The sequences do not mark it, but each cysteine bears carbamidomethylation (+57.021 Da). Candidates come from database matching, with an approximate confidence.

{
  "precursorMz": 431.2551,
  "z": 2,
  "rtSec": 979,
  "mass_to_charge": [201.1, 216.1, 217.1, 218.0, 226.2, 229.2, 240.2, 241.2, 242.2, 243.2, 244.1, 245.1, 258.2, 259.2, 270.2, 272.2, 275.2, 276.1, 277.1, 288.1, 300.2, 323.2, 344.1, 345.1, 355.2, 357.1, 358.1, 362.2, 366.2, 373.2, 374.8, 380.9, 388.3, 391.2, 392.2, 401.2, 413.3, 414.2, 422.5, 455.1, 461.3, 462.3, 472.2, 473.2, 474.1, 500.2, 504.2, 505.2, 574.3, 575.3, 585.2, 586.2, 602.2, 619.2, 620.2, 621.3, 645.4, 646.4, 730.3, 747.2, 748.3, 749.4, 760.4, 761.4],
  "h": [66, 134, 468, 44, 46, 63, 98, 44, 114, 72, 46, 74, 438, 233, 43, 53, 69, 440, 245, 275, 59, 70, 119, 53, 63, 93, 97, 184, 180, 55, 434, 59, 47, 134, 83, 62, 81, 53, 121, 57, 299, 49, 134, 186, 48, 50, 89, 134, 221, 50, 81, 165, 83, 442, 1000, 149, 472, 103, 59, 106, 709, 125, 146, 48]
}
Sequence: TDALVSKK
Reliability: 99%
Mods: none
Formula: C37H68N10O13
Error: -1.3 ppm
Protein: Putative ABC transporter substrate-binding lipoprotein YvgL (yvgL, O32208)
Location: 198-205
Species: Bacillus subtilis
Measured neutral mass: 860.496 Da
Interpreted peaks:
| m/z | ion |
|---|---|
| 275.2 | y2 |
| 362.2 | y3 |
| 461.3 | y4 |
| 574.3 | y5 |
| 645.4 | y6 |
| 323.2 | y6^2+ |
| 760.4 | y7 |
| 217.1 | b2 |
| 288.1 | b3 |
| 401.2 | b4 |
| 500.2 | b5 |
| 258.2 | y2-17 |
| 270.2 | b3-18 |
| 373.2 | a4 |
| 422.5 | p-18^2+ |
| 462.3 | y4 isotope |
| 575.3 | y5 isotope |
| 646.4 | y6 isotope |
| 761.4 | y7 isotope |

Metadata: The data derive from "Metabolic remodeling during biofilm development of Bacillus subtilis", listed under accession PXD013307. In terms of species, the sample is from Bacillus subtilis subsp. subtilis NCIB 3610 = ATCC 6051 = DSM 10. Peptides were produced with trypsin as the protease. Ion dissociation was performed by HCD. Fragment tolerance: 0.5 m/z.